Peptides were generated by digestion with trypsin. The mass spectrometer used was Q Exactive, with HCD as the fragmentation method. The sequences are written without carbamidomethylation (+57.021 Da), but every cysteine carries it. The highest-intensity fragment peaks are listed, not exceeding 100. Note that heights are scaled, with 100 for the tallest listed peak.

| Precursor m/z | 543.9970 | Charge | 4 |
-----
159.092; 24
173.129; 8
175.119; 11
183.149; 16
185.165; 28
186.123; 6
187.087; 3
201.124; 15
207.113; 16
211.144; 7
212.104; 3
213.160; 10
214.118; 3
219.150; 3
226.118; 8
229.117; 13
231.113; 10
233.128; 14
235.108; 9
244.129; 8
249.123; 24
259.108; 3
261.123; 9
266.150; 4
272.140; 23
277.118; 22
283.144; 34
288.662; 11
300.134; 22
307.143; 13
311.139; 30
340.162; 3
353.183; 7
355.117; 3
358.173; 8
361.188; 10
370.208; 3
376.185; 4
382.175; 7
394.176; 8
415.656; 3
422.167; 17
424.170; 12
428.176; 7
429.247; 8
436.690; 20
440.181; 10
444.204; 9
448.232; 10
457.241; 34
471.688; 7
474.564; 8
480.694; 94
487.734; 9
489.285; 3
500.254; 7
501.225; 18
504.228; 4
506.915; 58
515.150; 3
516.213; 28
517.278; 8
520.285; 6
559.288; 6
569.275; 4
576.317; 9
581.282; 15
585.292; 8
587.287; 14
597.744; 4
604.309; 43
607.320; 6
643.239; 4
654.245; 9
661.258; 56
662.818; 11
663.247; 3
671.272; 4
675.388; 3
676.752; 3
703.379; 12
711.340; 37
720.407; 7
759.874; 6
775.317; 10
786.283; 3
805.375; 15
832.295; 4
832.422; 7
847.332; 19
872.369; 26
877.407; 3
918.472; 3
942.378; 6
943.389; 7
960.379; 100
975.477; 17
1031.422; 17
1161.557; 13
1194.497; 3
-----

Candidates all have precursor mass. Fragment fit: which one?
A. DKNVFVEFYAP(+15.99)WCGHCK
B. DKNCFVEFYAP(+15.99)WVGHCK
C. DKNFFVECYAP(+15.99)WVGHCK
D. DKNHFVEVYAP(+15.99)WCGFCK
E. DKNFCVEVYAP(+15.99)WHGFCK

The answer is A.

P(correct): 0.90
Explained peaks: 960.38 -> y7; 480.69 -> y7++; 661.26 -> y5; 604.31 -> b5; 457.24 -> b4; 516.21 -> y8++; 159.09 -> immonium W; 847.33 -> y6; 501.23 -> y4; 1031.42 -> y8; 587.29 -> b5-NH3; 307.14 -> y2; 703.38 -> b6; 424.17 -> y6++; 361.19 -> NVF internal; 440.18 -> EFY internal; 444.20 -> y3; 576.32 -> a5; 654.25 -> P(+15.99)WCGH internal; 226.12 -> b2-H2O; 358.17 -> b3; 244.13 -> b2; 429.25 -> a4; 832.42 -> b7; 382.18 -> FYA internal; 376.19 -> FVE internal; 671.27 -> y10++; 597.74 -> y9++; 340.16 -> b3-H2O; 355.12 -> CGH internal; 1194.50 -> y9; 489.29 -> KNVF internal; 415.66 -> y6-NH3++; 515.15 -> CGHC internal